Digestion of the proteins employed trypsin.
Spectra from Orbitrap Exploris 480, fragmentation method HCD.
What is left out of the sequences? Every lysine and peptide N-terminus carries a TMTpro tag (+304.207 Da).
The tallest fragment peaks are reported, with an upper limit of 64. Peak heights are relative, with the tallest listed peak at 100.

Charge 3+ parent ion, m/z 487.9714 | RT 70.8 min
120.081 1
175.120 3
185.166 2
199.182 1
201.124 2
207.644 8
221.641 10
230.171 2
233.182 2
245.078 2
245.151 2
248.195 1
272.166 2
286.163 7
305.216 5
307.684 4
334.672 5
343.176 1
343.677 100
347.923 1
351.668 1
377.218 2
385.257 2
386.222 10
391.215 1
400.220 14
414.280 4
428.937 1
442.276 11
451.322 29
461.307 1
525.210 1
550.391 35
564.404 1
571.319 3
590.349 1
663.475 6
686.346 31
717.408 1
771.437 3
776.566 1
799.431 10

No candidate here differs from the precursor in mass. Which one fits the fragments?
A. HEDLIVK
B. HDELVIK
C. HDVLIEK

Candidate A. Matches (b and y ions) = 12 for A, 10 for B and 3 for C.

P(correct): 99%
Fragment annotation: 221.641 b1++; 245.078 int ED; 286.163 b2++; 305.216 whole tag; 334.672 b3-H2O++; 343.677 b3++; 391.215 b4-H2O++; 400.220 b4++; 414.280 a1; 442.276 b1; 451.322 y1; 550.391 y2; 571.319 b2; 663.475 y3; 686.346 b3; 771.437 a4; 776.566 y4; 799.431 b4